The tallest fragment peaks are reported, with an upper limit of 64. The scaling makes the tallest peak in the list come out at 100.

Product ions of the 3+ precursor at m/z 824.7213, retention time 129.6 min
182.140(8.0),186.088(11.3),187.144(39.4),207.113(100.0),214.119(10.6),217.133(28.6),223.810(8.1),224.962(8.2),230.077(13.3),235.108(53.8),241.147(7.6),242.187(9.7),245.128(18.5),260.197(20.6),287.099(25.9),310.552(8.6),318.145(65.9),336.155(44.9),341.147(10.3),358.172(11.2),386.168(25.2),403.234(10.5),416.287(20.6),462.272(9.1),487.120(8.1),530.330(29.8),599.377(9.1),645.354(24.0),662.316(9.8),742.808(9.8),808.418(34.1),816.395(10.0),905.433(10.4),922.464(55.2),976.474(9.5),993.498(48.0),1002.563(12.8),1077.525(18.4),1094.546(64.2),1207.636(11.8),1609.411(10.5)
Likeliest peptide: SFTIGDNVDSDNITANYDNGVLK, confident, 99%
Chemical formula: C105H162N28O41 | Calculated mass: 2471.1452 Da | Matched intensity: 76% | Cleavages seen: 11 of 22 | Organism: Chlorobaculum tepidum | Measured neutral mass: 2471.142 Da
Explained peaks:
182.140(8.0) <none>,186.088(11.3) <AN internal>,187.144(39.4) <none>,207.113(100.0) <a(2)>,214.119(10.6) <NV internal>,217.133(28.6) <none>,223.810(8.1) <none>,224.962(8.2) <none>,230.077(13.3) <DN internal>,235.108(53.8) <b(2)>,241.147(7.6) <none>,242.187(9.7) <y(2)-H2O>,245.128(18.5) <none>,260.197(20.6) <y(2)>,287.099(25.9) <GDN internal>,310.552(8.6) <none>,318.145(65.9) <b(3)-H2O>,336.155(44.9) <b(3)>,341.147(10.3) <none>,358.172(11.2) <none>,386.168(25.2) <GDNV internal>,403.234(10.5) <none>,416.287(20.6) <y(4)>,462.272(9.1) <none>,487.120(8.1) <none>,530.330(29.8) <y(5)>,599.377(9.1) <none>,645.354(24.0) <y(6)>,662.316(9.8) <none>,742.808(9.8) <none>,808.418(34.1) <y(7)>,816.395(10.0) <b(8)-H2O>,905.433(10.4) <y(8)-NH3>,922.464(55.2) <y(8)>,976.474(9.5) <y(9)-NH3>,993.498(48.0) <y(9)>,1002.563(12.8) <none>,1077.525(18.4) <y(10)-NH3>,1094.546(64.2) <y(10)>,1207.636(11.8) <y(11)>,1609.411(10.5) <none>

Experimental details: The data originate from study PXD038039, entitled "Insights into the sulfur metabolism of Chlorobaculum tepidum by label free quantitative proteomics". Sample species: Chlorobaculum tepidum TLS. Conditions of this sample: material: whole cell lysate; time: 40 hours post incubation. The protease used was trypsin. Method used for fragmentation: HCD.